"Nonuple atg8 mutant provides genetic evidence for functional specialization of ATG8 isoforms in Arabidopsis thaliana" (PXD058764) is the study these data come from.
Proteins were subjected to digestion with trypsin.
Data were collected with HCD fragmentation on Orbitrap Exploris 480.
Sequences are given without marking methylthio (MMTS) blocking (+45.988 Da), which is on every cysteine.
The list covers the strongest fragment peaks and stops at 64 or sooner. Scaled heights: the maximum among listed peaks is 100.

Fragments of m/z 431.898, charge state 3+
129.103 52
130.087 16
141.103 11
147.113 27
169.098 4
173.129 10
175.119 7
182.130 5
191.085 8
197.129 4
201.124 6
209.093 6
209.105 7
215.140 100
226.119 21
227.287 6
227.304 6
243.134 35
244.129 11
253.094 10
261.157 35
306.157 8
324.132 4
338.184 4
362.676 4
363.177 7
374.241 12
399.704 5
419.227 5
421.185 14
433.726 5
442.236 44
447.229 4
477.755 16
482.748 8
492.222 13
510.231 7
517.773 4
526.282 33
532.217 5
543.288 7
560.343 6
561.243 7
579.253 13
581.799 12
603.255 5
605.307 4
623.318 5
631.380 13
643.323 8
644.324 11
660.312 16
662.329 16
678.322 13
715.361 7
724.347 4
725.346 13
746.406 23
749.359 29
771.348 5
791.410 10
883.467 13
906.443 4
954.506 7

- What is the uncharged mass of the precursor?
  1292.672 Da, which is the difference m/z − 1.00728 multiplied by 3.

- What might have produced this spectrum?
  LEPAHDASVLNK
Confidence: 0.99

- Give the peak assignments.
  129.10: y1-H2O
130.09: y1-NH3
141.10: int(PA-CO)
147.11: y1
169.10: int(PA)
209.11: int(AH)
215.14: a2
243.13: b2
244.13: y2-NH3
253.09: int(HD)
261.16: y2
306.16: int(PAH)
324.13: int(AHD)
374.24: y3
421.19: int(PAHD)
433.73: y8-NH3 2+
442.24: y8 2+
477.76: y9 2+
492.22: int(PAHDA)
517.77: y10-NH3 2+
526.28: y10 2+
560.34: y5
579.25: int(PAHDAS)
581.80: y11-H2O 2+
631.38: y6
746.41: y7
883.47: y8
954.51: y9

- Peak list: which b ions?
  b2.

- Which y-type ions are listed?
  y1, y2, y3, y5, y6, y7, y8, y9 and y10.